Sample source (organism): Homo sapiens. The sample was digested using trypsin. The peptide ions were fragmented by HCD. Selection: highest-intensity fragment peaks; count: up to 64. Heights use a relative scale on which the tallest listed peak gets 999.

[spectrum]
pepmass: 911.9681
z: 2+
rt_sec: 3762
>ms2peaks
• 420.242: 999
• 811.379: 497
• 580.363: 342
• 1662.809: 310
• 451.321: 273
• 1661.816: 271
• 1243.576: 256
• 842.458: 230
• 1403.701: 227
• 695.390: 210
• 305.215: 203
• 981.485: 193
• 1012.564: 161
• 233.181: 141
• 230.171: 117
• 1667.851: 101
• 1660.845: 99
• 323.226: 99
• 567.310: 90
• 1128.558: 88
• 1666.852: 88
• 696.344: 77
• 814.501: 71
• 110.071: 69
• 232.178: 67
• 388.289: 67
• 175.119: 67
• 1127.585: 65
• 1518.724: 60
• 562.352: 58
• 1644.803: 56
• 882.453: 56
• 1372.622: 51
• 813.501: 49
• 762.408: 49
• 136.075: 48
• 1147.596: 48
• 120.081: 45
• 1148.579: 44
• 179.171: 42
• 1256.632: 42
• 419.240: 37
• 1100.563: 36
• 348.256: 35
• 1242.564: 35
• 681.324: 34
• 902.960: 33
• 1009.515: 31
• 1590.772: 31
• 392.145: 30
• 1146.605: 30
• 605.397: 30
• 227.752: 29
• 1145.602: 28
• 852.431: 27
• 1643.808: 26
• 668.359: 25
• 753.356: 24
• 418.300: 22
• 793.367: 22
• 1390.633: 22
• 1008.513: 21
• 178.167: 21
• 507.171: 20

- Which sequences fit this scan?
  (tmtpro)-N(deam)FEDVAFDEK(tmtpro)
ID confidence: confident

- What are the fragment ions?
  immonium F 120.081, intact tag 305.215, FED internal 392.145, b1 420.242, y1 451.321, y2-H2O 562.352, b2 567.310, y2 580.363, a3 668.359, y3 695.390, b4-H2O 793.367, b4 811.379, y4 842.458, precursor-H2O++ 902.960, b6 981.485, y6 1012.564, a7 1100.563, y7 1127.585, b7 1128.558, b8 1243.576, y8 1256.632, b9 1372.622, y9 1403.701

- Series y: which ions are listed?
  y1, y2, y3, y4, y6, y7, y8 and y9.

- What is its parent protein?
  Protein disulfide-isomerase (P4HB, P07237), residues 376 to 385.

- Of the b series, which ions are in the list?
  b1, b2, b4, b6, b7, b8 and b9.